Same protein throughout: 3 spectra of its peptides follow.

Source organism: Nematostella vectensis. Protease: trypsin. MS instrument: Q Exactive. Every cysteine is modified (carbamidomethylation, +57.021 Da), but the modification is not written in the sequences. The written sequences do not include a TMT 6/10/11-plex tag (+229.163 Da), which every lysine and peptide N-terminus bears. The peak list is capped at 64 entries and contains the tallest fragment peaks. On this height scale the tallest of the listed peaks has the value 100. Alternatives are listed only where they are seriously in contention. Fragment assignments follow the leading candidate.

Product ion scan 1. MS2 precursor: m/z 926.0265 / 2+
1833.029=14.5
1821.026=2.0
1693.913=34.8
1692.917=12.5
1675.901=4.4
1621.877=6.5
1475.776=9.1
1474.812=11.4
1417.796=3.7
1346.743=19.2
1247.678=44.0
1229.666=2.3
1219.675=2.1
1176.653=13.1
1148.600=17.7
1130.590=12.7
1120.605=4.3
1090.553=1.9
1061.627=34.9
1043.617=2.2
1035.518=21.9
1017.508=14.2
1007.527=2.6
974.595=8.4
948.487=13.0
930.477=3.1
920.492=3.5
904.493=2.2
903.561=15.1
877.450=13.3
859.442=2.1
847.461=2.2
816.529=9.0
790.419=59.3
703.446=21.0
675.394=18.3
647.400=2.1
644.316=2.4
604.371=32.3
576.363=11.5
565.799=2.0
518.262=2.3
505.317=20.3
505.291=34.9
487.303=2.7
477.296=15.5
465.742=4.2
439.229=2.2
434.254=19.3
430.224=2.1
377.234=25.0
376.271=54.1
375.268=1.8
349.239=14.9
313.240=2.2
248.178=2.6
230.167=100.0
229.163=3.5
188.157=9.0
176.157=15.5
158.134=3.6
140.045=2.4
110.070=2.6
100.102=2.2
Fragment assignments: 230.17: cleaved tag; 349.24: a1; 376.27: y1; 377.23: b1; 434.25: b2; 477.30: a3; 487.30: y2-H2O; 505.29: b3; 505.32: y2; 647.40: a5; 675.39: b5; 703.45: y4; 790.42: b6; 816.53: y5; 859.44: b7-H2O; 877.45: b7; 903.56: y6; 920.49: a8; 930.48: b8-H2O; 948.49: b8; 974.60: y7; 1007.53: a9; 1017.51: b9-H2O; 1035.52: b9; 1043.62: y8-H2O; 1061.63: y8; 1120.61: a10; 1130.59: b10-H2O; 1148.60: b10; 1176.65: y9; 1219.68: a11; 1229.67: b11-H2O; 1247.68: b11; 1346.74: b12; 1417.80: y12; 1474.81: y13; 1475.78: b13
Proposed peptides:
1) FGAVADSASLVVEK | 0.99

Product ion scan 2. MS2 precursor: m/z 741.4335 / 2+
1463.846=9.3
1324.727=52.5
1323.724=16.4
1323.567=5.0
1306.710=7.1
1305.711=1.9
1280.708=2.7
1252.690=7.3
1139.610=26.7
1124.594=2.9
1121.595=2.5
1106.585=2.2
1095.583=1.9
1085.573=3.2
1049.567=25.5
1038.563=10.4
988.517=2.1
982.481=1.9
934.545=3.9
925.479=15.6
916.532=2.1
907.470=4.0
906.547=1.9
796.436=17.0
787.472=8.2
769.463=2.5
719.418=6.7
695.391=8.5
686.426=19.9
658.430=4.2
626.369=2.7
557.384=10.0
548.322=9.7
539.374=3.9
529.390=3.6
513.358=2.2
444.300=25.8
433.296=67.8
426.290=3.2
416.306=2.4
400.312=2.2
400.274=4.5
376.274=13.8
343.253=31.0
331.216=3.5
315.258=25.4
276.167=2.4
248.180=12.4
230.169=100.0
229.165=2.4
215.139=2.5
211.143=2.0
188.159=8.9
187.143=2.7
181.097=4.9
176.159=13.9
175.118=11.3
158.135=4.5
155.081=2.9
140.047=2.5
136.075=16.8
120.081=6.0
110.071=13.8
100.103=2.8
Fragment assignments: 120.08: immonium F; 187.14: internal-TI-CO; 215.14: internal-TI; 230.17: cleaved tag; 315.26: a1; 343.25: b1; 376.27: y1; 416.31: a2; 426.29: b2-H2O; 433.30: y2; 444.30: b2; 529.39: a3; 539.37: b3-H2O; 548.32: y3; 557.38: b3; 658.43: a4; 686.43: b4; 695.39: y4; 769.46: b5-H2O; 787.47: b5; 796.44: y5; 906.55: a6; 907.47: y6-H2O; 916.53: b6-H2O; 925.48: y6; 934.55: b6; 1038.56: y7; 1049.57: b7; 1106.59: b8; 1121.60: y8-H2O; 1139.61: y8
Proposed peptides:
1) ITIETFDGK | 0.99

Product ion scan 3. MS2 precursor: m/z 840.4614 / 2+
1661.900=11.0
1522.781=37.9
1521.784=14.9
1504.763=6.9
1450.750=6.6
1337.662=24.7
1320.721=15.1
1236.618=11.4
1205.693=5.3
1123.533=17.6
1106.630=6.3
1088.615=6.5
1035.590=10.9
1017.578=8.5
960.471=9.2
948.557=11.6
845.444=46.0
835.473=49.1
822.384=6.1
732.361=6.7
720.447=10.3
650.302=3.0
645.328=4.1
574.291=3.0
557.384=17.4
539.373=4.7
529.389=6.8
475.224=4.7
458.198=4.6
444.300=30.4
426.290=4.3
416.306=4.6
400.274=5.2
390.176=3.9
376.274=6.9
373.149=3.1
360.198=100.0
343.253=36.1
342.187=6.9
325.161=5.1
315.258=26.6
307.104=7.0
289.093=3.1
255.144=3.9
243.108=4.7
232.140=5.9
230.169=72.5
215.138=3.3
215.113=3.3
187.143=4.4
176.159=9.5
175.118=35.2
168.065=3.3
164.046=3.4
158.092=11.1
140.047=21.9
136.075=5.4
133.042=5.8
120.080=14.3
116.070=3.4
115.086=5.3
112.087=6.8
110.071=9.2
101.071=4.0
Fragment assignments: 101.07: immonium Q; 112.09: immonium R-NH3; 136.08: immonium Y; 158.09: y1-NH3; 175.12: y1; 187.14: internal-TI-CO; 215.11: y2-NH3; 215.14: internal-TI; 230.17: cleaved tag; 232.14: y2; 315.26: a1; 342.19: y3-H2O; 343.25: b1; 360.20: y3; 416.31: a2; 426.29: b2-H2O; 444.30: b2; 458.20: y4-NH3; 475.22: y4; 529.39: a3; 539.37: b3-H2O; 557.38: b3; 574.29: y5; 645.33: y6; 720.45: b4; 732.36: y7; 835.47: b5; 845.44: y8; 948.56: b6; 960.47: y9; 1017.58: b7-H2O; 1035.59: b7; 1088.62: b8-H2O; 1106.63: b8; 1123.53: y10; 1205.69: b9; 1236.62: y11; 1320.72: b10; 1337.66: y12
Proposed peptides:
1) LTIYDLSAVDQGR | 0.99

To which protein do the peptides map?
Perl (perl, A0A0F6QLW1).